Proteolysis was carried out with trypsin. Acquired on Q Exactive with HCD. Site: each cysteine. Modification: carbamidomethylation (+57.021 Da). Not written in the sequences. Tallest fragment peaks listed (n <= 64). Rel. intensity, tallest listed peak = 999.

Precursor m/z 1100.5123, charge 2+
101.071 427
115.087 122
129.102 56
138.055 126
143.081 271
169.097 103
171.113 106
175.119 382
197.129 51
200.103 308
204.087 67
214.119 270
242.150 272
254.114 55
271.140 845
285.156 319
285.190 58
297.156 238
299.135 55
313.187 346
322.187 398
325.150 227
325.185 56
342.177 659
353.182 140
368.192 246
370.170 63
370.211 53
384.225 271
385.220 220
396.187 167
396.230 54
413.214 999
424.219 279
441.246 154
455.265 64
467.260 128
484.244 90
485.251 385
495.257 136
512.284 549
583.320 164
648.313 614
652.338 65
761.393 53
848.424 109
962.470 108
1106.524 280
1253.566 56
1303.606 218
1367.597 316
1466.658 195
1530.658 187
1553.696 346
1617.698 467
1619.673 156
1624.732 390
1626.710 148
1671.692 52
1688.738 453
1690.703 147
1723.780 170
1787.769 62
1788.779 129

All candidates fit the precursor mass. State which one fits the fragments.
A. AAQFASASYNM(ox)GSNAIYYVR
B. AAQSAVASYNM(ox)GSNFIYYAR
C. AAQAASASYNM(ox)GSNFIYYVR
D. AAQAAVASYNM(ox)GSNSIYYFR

AAQAAVASYNM(ox)GSNSIYYFR, choice D. The b and y ion matches total 7 for A, 3 for B, 5 for C and 19 for D.

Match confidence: 99%
Interpreted peaks: 101.071 [Imm-Q]; 115.087 [a2]; 143.081 [b2]; 171.113 [internal-AV]; 175.119 [y1]; 200.103 [internal-AQ]; 242.150 [internal-AAV]; 254.114 [b3-NH3]; 271.140 [b3]; 313.187 [internal-AAVA]; 322.187 [y2]; 325.150 [b4-NH3]; 342.177 [b4]; 370.211 [internal-QAAV]; 385.220 [a5]; 396.187 [b5-NH3]; 413.214 [b5]; 485.251 [y3]; 495.257 [b6-NH3]; 512.284 [b6]; 583.320 [b7]; 648.313 [y4]; 652.338 [b8-H2O]; 761.393 [y5]; 848.424 [y6]; 962.470 [y7]; 1106.524 [y9]; 1253.566 [y10]; 1303.606 [y11-CH4SO]; 1367.597 [y11]; 1530.658 [y12]; 1553.696 [y13-CH4SO]; 1617.698 [y13]; 1624.732 [y14-CH4SO]; 1688.738 [y14]